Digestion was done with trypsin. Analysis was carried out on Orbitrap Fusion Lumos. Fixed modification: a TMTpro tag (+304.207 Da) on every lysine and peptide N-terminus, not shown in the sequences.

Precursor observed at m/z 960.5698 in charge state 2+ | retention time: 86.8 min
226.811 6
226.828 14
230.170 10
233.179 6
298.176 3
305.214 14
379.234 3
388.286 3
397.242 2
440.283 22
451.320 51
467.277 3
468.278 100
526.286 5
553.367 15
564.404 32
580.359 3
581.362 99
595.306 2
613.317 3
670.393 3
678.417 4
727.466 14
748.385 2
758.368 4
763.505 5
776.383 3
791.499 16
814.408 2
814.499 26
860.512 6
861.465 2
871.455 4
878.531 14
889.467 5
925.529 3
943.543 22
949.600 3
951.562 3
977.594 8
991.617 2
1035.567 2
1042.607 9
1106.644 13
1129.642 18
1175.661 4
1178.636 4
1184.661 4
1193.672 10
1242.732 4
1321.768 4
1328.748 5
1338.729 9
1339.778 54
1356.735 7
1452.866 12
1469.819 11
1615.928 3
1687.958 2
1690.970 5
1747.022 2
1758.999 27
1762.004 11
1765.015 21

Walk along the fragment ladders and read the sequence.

Charge 2+ and m/z 960.5698 put the neutral mass of the precursor at 1919.125 Da.

y series, C-terminal residue first, counted from water plus a proton (19.018):
y1 451.320: +432.302 = K(+304.21)
y2 564.404: +113.084 = L/I
y3 727.466: +163.062 = Y
y4 814.499: +87.033 = S
y5 943.543: +129.044 = E
y6 1042.607: +99.064 = V
y7 1129.642: +87.035 = S
y8 1242.732: +113.090 = L/I
y9 1339.778: +97.046 = P
y10 1452.866: +113.088 = L/I
Whole peptide (MH+) minus the last y ion: 467.27 = Y with the terminal +304.21

b-ion series, N-terminus onward, starting at 1.007 (a proton):
b1 468.278: +467.271 = Y with the terminal +304.21
b2 581.362: +113.084 = L/I
b3 678.417: +97.055 = P
b4 791.499: +113.082 = L/I
b5 878.531: +87.032 = S
b6 977.594: +99.063 = V
b7 1106.644: +129.050 = E
b8 1193.672: +87.028 = S
b9 1356.735: +163.063 = Y
b10 1469.819: +113.084 = L/I
Last b -> MH+ - H2O (whole peptide): 432.30 = K(+304.21)

This spectrum was matched to YLPLSVESYIK, which has a computed mass of 1919.126 Da. The steps do not tell L from I, so the letters chosen there are not shown by the ladders.

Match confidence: very high
Annotation: b_1 (468.278); b_2 (581.362); y_9 (1339.778); y_1 (451.320); y_2 (564.404); y_4 (814.499); a_1 (440.283); y_5 (943.543); y_7 (1129.642); b_4 (791.499); a_2 (553.367); y_3 (727.466); cleaved tag (305.214); b_5 (878.531); b_7 (1106.644); y_10 (1452.866); b_10 (1469.819); b_8 (1193.672); b_9-H2O (1338.729); y_6 (1042.607); b_6 (977.594); b_9 (1356.735); b_5-H2O (860.512); a_4 (763.505); PLSVE internal (526.286); a_9 (1328.748); b_3 (678.417); y_9-H2O (1321.768); y_8 (1242.732); b_8-H2O (1175.661); prec-H2O²⁺ (951.562); y_9²⁺ (670.393); PLS internal (298.176); y_5-H2O (925.529); PLSVES internal (613.317); a_6 (949.600); PLSV internal (397.242)